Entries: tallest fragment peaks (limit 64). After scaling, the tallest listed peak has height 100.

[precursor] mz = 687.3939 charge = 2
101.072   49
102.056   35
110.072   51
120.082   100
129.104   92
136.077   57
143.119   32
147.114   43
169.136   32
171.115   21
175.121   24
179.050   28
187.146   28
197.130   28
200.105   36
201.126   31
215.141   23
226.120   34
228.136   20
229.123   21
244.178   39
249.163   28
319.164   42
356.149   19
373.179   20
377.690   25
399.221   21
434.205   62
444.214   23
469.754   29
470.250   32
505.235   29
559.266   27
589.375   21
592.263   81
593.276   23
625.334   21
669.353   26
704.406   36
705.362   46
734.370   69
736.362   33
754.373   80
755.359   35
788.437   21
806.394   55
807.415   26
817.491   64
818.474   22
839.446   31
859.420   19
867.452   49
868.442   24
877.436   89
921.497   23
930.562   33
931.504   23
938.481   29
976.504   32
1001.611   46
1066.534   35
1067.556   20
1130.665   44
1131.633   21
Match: DKEAILDIITSR, probability 90%
Modifications: none
Theoretical neutral mass: 1372.7562 Da
Error: +12.4 ppm
Matched intensity: 17%
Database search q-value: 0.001
Protein: Annexin A6 (ANXA6, P08133)
Protein positions: 39-50
Organism: Homo sapiens
Observed mass: 1372.773 Da
Residues whose order the peaks leave open: D1-K2, I8-S11
Annotation:
101.072   49 = ?
102.056   35 = immonium E
110.072   51 = ?
120.082   100 = ?
129.104   92 = ?
136.077   57 = ?
143.119   32 = ?
147.114   43 = ?
169.136   32 = ?
171.115   21 = ?
175.121   24 = y1
179.050   28 = ?
187.146   28 = ?
197.130   28 = ?
200.105   36 = ?
201.126   31 = ?
215.141   23 = ?
226.120   34 = b2-H2O
228.136   20 = ?
229.123   21 = ?
244.178   39 = ?
249.163   28 = ?
319.164   42 = ?
356.149   19 = b3-NH3
373.179   20 = b3
377.690   25 = ?
399.221   21 = ?
434.205   62 = ?
444.214   23 = b4
469.754   29 = ?
470.250   32 = ?
505.235   29 = ?
559.266   27 = ?
589.375   21 = y5
592.263   81 = ?
593.276   23 = ?
625.334   21 = ?
669.353   26 = ?
704.406   36 = y6
705.362   46 = ?
734.370   69 = ?
736.362   33 = ?
754.373   80 = ?
755.359   35 = ?
788.437   21 = ?
806.394   55 = ?
807.415   26 = ?
817.491   64 = y7
818.474   22 = ?
839.446   31 = ?
859.420   19 = ?
867.452   49 = ?
868.442   24 = ?
877.436   89 = ?
921.497   23 = ?
930.562   33 = y8
931.504   23 = ?
938.481   29 = ?
976.504   32 = ?
1001.611   46 = y9
1066.534   35 = ?
1067.556   20 = ?
1130.665   44 = y10
1131.633   21 = ?

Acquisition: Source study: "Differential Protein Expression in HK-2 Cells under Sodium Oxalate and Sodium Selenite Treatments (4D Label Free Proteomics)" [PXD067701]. This one is from Homo sapiens. The digesting enzyme was trypsin. The peptide ions were fragmented by HCD; the mass spectrometer was Q Exactive.